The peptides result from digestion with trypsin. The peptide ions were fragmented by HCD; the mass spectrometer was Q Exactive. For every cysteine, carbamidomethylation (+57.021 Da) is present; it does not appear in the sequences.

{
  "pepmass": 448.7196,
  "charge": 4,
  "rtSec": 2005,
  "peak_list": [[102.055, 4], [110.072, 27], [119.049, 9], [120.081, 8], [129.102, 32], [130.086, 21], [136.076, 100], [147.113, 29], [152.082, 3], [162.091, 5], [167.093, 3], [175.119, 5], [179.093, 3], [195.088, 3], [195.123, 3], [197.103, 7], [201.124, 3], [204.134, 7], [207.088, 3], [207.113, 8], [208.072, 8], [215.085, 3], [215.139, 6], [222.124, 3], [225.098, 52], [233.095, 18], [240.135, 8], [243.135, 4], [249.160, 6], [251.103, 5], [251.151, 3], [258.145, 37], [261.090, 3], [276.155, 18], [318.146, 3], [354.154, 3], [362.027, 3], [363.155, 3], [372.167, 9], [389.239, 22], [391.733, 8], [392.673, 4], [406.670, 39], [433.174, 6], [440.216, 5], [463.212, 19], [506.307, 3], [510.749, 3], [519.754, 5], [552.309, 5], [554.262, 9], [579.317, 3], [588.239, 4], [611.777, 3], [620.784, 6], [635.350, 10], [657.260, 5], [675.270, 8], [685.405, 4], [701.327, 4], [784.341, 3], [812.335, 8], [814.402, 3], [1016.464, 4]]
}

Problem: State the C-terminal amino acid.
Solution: Lysine (K)

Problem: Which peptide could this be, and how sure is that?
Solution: SHFSSEHLLSDYLEK
Confidence: 99%

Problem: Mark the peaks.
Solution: 102.055 = immonium E, 110.072 = immonium H, 120.081 = immonium F, 129.102 = y1-H2O, 130.086 = y1-NH3, 136.076 = immonium Y, 147.113 = y1, 195.123 = y3^2, 197.103 = a2, 201.124 = int(LS), 207.088 = b2-H2O, 215.139 = int(LE-CO), 225.098 = b2, 243.135 = int(LE), 251.151 = int(HL), 258.145 = y2-H2O, 276.155 = y2, 354.154 = b3-H2O, 372.167 = b3, 389.239 = y3, 406.670 = b7^2, 463.212 = b8^2, 510.749 = b9-H2O^2, 519.754 = b9^2, 554.262 = b10-H2O^2, 611.777 = b11-H2O^2, 620.784 = b11^2, 657.260 = b6-H2O, 675.270 = b6, 784.341 = a7, 812.335 = b7

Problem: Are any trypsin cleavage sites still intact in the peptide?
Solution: It has none.

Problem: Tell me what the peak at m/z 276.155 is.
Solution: Ion: y2. m/z: 276.155. Corresponds to the last 2 residues (EK), charge 1+.